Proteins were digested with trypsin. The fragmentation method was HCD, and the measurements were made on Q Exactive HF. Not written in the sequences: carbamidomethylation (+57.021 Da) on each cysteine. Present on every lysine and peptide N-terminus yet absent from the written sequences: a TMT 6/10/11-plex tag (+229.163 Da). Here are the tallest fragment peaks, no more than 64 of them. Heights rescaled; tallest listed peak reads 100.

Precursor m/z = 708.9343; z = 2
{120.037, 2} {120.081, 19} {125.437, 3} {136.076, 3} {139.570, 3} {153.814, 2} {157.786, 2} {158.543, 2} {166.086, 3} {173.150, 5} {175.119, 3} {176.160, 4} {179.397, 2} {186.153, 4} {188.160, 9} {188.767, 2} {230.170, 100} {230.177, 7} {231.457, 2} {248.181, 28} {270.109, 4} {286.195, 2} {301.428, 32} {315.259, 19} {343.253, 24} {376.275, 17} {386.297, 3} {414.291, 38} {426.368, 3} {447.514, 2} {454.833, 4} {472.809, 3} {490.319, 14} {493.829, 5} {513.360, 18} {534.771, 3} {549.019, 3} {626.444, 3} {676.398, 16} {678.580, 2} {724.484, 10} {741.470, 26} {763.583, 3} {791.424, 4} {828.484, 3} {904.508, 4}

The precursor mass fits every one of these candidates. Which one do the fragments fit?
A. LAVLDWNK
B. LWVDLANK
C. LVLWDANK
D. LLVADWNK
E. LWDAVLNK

(A)
The b and y ions that match come to 10 for A, 3 for B, 3 for C, 7 for D and 3 for E.

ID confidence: 99%
Annotated peaks: cleaved tag at 230.170; a1 at 315.259; b1 at 343.253; y1 at 376.275; a2 at 386.297; b2 at 414.291; y2 at 490.319; b3 at 513.360; b4 at 626.444; y3 at 676.398; b5 at 741.470; y4 at 791.424; y5 at 904.508